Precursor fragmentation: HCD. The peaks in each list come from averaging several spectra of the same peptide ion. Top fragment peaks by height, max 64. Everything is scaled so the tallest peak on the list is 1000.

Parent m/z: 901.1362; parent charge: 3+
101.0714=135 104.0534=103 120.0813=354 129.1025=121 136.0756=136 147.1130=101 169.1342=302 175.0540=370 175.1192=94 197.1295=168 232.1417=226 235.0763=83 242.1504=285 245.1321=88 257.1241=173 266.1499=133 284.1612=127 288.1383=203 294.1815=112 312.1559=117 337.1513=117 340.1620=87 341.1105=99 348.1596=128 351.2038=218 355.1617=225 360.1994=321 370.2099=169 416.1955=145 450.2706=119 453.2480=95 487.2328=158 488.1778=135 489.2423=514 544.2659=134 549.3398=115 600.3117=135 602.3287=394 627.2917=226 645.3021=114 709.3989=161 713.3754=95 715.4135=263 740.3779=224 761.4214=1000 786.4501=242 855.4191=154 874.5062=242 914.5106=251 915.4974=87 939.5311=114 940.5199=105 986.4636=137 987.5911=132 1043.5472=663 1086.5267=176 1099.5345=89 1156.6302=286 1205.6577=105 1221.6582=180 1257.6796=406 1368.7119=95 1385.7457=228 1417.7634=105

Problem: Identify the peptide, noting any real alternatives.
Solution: {"GVGGIEAEAAMLGQPVSM[Oxidation]LIPDVVGFK": 0.98}

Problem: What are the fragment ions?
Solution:
- imm. Q, 101.0714
- imm. M, 104.0534
- imm. F, 120.0813
- a2, 129.1025
- y1, 147.1130
- int. PVS-H2O, 266.1499
- int. PVS, 284.1612
- y2, 294.1815
- int. PDV, 312.1559
- int. SM[Oxidation]L, 348.1596
- y3, 351.2038
- y4, 450.2706
- y5, 549.3398
- y11-H2O++, 602.3287
- y13++, 709.3989
- y7, 761.4214
- b10, 855.4191
- y8, 874.5062
- b11, 986.4636
- y9, 987.5911
- y11, 1221.6582

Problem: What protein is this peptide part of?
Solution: Aconitate hydratase A (acnA, P25516), residues 227 to 253.

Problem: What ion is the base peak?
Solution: m/z 761.4214 is due to y7, that is, the last 7 residues (PDVVGFK), charge 1+.

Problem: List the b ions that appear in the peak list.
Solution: b10 and b11.